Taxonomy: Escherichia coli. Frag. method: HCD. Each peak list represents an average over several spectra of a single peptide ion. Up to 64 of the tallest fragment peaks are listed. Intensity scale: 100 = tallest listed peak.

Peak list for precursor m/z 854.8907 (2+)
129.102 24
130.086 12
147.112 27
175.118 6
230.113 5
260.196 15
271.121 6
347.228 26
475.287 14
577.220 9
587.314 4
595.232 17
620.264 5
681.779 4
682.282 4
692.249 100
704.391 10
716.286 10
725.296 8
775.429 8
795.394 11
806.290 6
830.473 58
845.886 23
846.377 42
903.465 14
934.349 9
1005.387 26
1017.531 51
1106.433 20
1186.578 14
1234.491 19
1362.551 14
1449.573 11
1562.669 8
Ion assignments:
147.112	y1 +K
260.196	y2 +L
347.228	y3 +S
475.287	y4 +Q
704.391	y6 +TQ
775.429	y7 +A
1017.531	y9 +NQ
577.220	b4
692.249	b5 +N(deam)
806.290	b6 +N
934.349	b7 +Q
1005.387	b8 +A
1106.433	b9 +T
1234.491	b10 +Q
1362.551	b11 +Q
681.779	b11²⁺
1449.573	b12 +S
725.296	b12²⁺
1562.669	b13 +L
129.102	y1-H2O
130.086	y1-NH3
271.121	b2-NH3
716.286	b12-H2O²⁺
845.886	parent-H2O²⁺
846.377	parent-NH3²⁺
230.113	internal-TQ
682.282	b11²⁺ isotope
Match: MREC(cam)N(deam)NQATQQSLK
Reliability: fairly confident
PTMs: carbamidomethylation on C4 and deamidation on N5; Molecular formula: C66H113N23O26S2; Share of listed intensity explained: 80%; Protein match: Phosphate starvation-inducible protein PsiF (psiF, P0AFM4); Location: 77-90; Stretches of unproven order: M1-C4